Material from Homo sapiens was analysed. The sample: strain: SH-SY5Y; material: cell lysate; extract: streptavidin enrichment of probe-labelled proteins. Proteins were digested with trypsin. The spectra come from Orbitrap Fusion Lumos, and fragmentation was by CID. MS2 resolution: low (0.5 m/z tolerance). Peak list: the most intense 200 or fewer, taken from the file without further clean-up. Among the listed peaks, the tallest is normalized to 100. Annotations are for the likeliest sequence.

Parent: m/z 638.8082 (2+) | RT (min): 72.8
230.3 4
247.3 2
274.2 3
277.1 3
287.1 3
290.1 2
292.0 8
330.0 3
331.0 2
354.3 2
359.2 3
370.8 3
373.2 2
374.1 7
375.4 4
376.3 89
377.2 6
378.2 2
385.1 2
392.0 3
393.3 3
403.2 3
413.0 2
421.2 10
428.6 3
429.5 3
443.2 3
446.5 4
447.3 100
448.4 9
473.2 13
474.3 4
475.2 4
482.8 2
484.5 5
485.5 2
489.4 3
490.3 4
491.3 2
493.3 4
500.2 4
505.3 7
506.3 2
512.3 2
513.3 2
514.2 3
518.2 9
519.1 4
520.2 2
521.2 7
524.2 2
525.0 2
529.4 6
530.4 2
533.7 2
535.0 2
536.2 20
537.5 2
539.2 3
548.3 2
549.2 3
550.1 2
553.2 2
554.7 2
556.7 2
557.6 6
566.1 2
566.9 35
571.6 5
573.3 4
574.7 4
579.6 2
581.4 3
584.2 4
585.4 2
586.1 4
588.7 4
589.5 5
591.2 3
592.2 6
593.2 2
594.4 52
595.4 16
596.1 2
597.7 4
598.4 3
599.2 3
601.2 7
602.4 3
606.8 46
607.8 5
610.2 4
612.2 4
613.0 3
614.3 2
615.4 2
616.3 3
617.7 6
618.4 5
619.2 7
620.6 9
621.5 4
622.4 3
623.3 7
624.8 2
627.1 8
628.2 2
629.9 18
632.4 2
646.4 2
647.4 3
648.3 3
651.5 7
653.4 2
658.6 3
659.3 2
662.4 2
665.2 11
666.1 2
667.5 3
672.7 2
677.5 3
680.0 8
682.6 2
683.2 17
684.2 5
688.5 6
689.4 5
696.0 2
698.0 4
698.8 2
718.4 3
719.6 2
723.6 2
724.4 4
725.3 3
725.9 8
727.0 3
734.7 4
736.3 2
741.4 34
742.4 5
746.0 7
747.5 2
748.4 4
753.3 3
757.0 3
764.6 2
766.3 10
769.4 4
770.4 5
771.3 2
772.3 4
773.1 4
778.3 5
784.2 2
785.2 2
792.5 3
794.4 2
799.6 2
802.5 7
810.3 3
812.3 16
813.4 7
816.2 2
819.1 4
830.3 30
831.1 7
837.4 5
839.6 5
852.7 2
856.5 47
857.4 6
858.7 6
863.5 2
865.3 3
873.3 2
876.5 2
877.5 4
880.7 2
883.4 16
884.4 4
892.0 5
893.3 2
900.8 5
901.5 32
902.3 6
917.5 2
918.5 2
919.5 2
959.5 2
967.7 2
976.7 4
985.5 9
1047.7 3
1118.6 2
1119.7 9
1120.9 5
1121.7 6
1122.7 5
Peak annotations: y1 +K(tmt) (376.3); y2 +A (447.3); y3 +F (594.4); y4 +M(ox) (741.4); y5 +D (856.5); y6 +E (985.5); y7(2+) +F (566.9); b3 +SGF (292.0); b4 +E (421.2); b5 +D (536.2); b6 +M(ox) (683.2); b7 +F (830.3); b8 +A (901.5); b4-H2O (403.2); b5-H2O (518.2); b6-H2O (665.2); b7-H2O (812.3); b8-H2O (883.4); precursor-H2O(2+) (629.9); y1 isotope (377.2); y2 isotope (448.4); b5-H2O isotope (519.1); b6-H2O isotope (666.1); b6 isotope (684.2); y4 isotope (742.4); b7-H2O isotope (813.4); b7 isotope (831.1); y5 isotope (857.4); b8-H2O isotope (884.4); b8 isotope (902.3)
Assignment: SGFEDM(ox)FAK(tmt) (confidence 0.99)
Error: +0.8 ppm
Cleavages seen: 7 of 8
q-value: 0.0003
From protein: E3 SUMO-protein ligase RanBP2 (RANBP2, P49792)
Taxon: Homo sapiens
Residues whose order the peaks leave open: S1-G2